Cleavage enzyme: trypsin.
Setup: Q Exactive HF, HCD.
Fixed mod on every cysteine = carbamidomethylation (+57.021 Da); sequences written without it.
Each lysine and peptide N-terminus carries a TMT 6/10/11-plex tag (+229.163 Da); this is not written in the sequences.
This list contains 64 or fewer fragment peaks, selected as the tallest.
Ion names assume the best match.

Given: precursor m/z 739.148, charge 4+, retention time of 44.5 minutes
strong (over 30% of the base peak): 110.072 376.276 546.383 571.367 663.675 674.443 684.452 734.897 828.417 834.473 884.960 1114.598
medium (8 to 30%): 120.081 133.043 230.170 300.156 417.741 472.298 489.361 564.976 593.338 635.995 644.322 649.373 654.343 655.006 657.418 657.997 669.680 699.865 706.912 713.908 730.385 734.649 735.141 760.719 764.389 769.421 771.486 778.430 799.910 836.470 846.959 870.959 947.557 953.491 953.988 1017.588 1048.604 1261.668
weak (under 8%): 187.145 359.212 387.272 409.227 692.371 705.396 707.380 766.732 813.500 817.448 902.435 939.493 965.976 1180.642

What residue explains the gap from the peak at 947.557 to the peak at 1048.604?
With a residue mass of 101.048, threonine (T) matches the gap of 101.047.

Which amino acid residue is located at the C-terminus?
Lysine, symbol K.

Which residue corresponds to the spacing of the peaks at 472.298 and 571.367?
The peaks are 99.069 apart, matching valine (V) with residue mass 99.068.

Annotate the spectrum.
110.072: immonium H | 120.081: immonium F | 133.043: immonium C(cam) | 230.170: intact tag | 359.212: b1+ | 376.276: y1+ | 409.227: y5-NH3++ | 417.741: y5++ | 472.298: b2+ | 489.361: y2+ | 546.383: y3+ | 564.976: y13+++ | 571.367: b3+ | 593.338: y8++ | 635.995: b15+++ | 657.418: y4-NH3+ | 669.680: b16+++ | 674.443: y4+ | 684.452: b4+ | 699.865: b10++ | 705.396: y11-NH3++ | 707.380: b17+++ | 713.908: y11++ | 734.649: prec-H2O++++ | 734.897: prec-NH3++++ | 735.141: prec-NH3++++ 13C | 760.719: b18+++ | 764.389: b11++ | 769.421: y12-H2O++ | 771.486: b5+ | 778.430: y12++ | 799.910: b12++ | 817.448: y5-NH3+ | 828.417: b13++ | 834.473: y5+ | 846.959: y13++ | 884.960: b14++ | 947.557: y6+ | 953.491: b15++ | 953.988: b15++ 13C | 1048.604: y7+ | 1114.598: b8+ | 1261.668: b9+

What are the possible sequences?
ELVLSNNDFHEAGIHTLCQGLK 99%

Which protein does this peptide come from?
Ribonuclease inhibitor (Rnh1, P29315), residues 169 to 190.

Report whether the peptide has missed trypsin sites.
It has none.

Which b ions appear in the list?
b1, b2, b3, b4, b5, b8, b9, b10, b11, b12, b13, b14, b15, b16, b17 and b18.

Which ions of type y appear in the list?
y1, y2, y3, y4, y5, y6, y7, y8, y11, y12 and y13.